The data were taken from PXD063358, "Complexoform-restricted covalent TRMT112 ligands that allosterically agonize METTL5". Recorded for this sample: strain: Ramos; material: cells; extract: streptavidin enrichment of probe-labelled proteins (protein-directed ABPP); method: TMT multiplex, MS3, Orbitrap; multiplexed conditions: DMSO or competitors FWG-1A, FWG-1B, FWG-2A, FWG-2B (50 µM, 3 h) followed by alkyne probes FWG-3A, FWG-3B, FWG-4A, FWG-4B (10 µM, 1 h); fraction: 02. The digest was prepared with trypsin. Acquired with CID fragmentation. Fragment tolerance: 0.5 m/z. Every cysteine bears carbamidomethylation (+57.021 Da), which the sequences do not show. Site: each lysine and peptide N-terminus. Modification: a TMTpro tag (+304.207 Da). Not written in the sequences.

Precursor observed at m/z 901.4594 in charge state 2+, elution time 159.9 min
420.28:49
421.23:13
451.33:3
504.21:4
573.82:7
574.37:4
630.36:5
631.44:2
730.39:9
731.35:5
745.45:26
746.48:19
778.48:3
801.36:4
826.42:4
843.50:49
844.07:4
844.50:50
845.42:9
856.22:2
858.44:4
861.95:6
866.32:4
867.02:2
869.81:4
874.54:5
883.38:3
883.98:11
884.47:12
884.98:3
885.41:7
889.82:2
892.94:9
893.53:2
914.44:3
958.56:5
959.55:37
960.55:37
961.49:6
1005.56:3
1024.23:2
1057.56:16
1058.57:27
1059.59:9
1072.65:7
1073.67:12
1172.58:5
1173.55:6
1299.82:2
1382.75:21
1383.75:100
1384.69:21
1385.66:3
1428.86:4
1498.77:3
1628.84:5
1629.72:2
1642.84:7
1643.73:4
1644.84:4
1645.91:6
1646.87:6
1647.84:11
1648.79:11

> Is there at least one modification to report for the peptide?
Modifications to report: none.

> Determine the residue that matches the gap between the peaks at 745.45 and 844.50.
Gap 99.05: valine (V), residue mass 99.07.

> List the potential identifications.
DPIDVDLPEEAER [secure]

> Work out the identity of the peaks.
420.28 = b1 | 421.23 = b1 isotope | 504.21 = y4 | 630.36 = b3 | 631.44 = b3 isotope | 730.39 = y6 | 745.45 = b4 | 843.50 = y7 | 844.50 = b5 | 845.42 = b5 isotope | 958.56 = y8 | 959.55 = b6 | 1057.56 = y9 | 1072.65 = b7 | 1172.58 = y10 | 1382.75 = y12 | 1498.77 = b11

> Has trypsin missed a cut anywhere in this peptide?
There are none.

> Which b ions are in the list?
b1, b3, b4, b5, b6, b7 and b11.

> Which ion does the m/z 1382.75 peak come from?
The peak at m/z 1382.75 is y12: the last 12 residues (PIDVDLPEEAER), charge 1+.

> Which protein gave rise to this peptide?
Protein PML (PML, P29590), residues 412 to 424.